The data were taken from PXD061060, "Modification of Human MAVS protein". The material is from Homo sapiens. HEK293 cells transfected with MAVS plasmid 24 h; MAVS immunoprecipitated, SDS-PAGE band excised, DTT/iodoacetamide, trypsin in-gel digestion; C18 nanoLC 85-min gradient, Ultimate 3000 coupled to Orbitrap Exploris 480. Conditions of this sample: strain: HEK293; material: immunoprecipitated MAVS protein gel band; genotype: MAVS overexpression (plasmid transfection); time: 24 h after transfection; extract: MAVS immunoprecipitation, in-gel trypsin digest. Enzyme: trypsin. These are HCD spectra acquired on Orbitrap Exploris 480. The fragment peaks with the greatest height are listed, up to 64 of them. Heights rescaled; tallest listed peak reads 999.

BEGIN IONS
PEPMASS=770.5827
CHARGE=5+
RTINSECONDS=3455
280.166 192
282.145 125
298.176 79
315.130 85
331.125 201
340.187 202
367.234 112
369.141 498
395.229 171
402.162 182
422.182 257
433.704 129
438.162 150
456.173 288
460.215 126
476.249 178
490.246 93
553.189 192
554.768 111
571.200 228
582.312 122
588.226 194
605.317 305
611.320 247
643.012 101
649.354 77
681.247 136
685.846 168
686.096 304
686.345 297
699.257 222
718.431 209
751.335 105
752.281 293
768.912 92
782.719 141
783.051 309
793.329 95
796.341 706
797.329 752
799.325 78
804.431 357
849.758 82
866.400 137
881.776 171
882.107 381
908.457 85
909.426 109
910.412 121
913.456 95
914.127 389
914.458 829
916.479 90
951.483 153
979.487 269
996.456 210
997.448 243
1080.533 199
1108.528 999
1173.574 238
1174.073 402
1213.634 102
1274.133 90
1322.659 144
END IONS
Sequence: TSDRPPDPLEPPSLPAERPGPPTPAAAHSIPYNSC[+57.0215]R picked at isotope +1, 0.80
Explained peaks:
b10 1108.528
y26(3+)+i 914.458
y6 796.341
y22(2+)+i 1174.073
y26(3+) 914.127
y25(3+)+i 882.107
y22(3+)+i 783.051
b9 979.487
y3 422.182
y22(2+) 1173.574
y8 996.456
PLE internal 340.187
y20-H2O(2+) 1080.533
PSL-H2O internal 280.166
PPSL internal 395.229
y25(3+) 881.776
b28(3+) 951.483
y22(3+) 782.719
b8 866.400
b8(2+) 433.704
b4 460.215
PPS internal 282.145
b10(2+) 554.768
y7 909.426
b7-H2O 751.335
b9(2+) 490.246
PSL internal 298.176